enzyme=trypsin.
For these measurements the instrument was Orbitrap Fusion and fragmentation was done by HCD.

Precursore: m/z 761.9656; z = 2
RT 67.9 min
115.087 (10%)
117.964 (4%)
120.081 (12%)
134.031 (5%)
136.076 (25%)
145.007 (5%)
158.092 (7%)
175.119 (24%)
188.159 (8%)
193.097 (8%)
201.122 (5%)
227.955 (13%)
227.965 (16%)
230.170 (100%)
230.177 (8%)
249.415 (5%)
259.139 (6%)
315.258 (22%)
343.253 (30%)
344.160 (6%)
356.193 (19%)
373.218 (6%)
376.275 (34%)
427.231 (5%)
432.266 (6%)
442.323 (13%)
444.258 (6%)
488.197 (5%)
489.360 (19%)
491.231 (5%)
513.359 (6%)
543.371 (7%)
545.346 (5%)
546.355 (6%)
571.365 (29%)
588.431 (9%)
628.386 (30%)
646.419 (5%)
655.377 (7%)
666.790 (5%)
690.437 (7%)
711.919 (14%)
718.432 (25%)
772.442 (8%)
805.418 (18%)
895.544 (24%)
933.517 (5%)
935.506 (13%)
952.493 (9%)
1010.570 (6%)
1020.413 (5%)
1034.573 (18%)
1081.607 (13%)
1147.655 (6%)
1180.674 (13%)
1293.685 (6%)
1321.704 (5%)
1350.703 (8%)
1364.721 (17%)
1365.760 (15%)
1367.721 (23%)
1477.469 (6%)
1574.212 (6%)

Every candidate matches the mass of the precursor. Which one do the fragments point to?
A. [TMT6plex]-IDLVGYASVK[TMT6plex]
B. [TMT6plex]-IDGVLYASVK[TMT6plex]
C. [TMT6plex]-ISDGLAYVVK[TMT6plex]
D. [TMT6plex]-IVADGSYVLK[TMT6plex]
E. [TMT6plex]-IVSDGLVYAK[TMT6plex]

Answer: D
Compare the matched b and y ions: 5 for A, 4 for B, 4 for C, 15 for D and 6 for E.

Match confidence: near certain
Fragment annotation: 136.076 imm. Y, 230.170 cleaved tag, 315.258 a1, 343.253 b1, 376.275 y1, 442.323 b2, 489.360 y2, 513.359 b3, 588.431 y3, 628.386 b4, 772.442 b6, 895.544 y6, 935.506 b7, 1010.570 y7, 1034.573 b8, 1081.607 y8, 1147.655 b9, 1180.674 y9